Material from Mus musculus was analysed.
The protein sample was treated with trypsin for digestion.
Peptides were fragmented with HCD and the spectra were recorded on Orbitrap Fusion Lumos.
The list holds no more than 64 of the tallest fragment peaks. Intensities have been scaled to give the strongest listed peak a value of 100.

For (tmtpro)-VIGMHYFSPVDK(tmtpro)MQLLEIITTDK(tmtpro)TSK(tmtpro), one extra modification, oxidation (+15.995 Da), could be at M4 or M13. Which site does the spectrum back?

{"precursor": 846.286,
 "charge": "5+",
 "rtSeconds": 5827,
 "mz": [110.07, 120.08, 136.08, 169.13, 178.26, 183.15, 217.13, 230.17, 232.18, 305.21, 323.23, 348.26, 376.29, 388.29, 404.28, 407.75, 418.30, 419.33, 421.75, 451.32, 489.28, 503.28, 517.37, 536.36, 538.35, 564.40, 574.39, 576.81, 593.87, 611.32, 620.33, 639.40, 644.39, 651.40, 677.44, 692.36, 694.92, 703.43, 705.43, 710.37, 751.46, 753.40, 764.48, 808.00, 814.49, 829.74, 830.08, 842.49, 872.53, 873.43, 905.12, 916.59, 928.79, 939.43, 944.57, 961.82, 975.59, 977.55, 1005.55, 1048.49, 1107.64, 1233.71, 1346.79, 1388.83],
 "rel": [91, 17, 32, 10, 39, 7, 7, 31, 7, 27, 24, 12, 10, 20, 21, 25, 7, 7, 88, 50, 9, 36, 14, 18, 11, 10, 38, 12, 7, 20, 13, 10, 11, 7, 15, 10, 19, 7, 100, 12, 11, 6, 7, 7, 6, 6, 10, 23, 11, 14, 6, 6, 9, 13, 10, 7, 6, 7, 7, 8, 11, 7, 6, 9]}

Placement on M13 fits b5^2+ at 421.75, b6^2+ at 503.28 and b4 at 705.43; placement on M4 does not. The modified site is M13, giving (tmtpro)-VIGMHYFSPVDK(tmtpro)M(ox)QLLEIITTDK(tmtpro)TSK(tmtpro).

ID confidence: firm, 99%
Interpreted peaks:
* 451.32 = y1
* 538.35 = y2
* 639.40 = y3
* 536.36 = y4^2+
* 593.87 = y5^2+
* 644.39 = y6^2+
* 1388.83 = y7
* 694.92 = y7^2+
* 751.46 = y8^2+
* 808.00 = y9^2+
* 872.53 = y10^2+
* 404.28 = b1
* 517.37 = b2
* 574.39 = b3
* 705.43 = b4
* 842.49 = b5
* 421.75 = b5^2+
* 1005.55 = b6
* 503.28 = b6^2+
* 576.81 = b7^2+
* 620.33 = b8^2+
* 753.40 = b14^3+
* 611.32 = b8-H2O^2+
* 376.29 = a1
* 677.44 = a4
* 814.49 = a5
* 977.55 = a6
* 110.07 = Imm-H
* 120.08 = Imm-F
* 136.08 = Imm-Y
* 305.21 = whole tag